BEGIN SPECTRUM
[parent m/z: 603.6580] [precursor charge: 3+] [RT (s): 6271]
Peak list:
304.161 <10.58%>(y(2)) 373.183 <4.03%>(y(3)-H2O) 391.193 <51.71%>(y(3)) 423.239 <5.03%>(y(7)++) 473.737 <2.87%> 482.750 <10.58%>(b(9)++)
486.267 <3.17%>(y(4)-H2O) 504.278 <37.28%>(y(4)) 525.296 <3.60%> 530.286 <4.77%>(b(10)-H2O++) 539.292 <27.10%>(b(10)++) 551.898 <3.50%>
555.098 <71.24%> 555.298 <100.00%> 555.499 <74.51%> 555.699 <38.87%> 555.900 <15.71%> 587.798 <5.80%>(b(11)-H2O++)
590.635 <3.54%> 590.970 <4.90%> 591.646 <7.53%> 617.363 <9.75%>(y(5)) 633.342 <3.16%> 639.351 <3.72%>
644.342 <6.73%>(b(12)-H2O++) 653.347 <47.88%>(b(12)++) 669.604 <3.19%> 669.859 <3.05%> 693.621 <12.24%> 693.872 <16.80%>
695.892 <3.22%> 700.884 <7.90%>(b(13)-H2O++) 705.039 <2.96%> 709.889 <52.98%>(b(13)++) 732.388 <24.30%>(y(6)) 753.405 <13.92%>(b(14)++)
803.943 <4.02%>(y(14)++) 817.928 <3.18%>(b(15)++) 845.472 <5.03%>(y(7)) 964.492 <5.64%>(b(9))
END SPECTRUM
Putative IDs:
  AMEAHLPTLLDLLSER (99%)
Modifications: none
Molecular formula: C79H133N21O25S
Monoisotopic mass: 1807.9502 Da
Precursor error: +1.1 ppm
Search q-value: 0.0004
Measured neutral mass: 1807.952 Da

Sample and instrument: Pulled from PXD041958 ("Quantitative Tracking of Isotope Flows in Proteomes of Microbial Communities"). The study develops a proteomic stable isotope probing method that identifies and quantifies 15N incorporation into thousands of proteins from microbial community samples. It was validated with acid mine drainage biofilm standards of known 15N enrichment and then used to follow 15N flow from established into regrowing biofilms over time. These runs are repeat injections of one dynamic SIP sample at the first time point. Experimental condition: organism: acid mine drainage microbial community; material: biofilm; time: time point 0; setting: laboratory bioreactor, 40 °C, aerobic. Protease for the digest: trypsin. Which instrument and fragmentation? LTQ Orbitrap Velos and CID.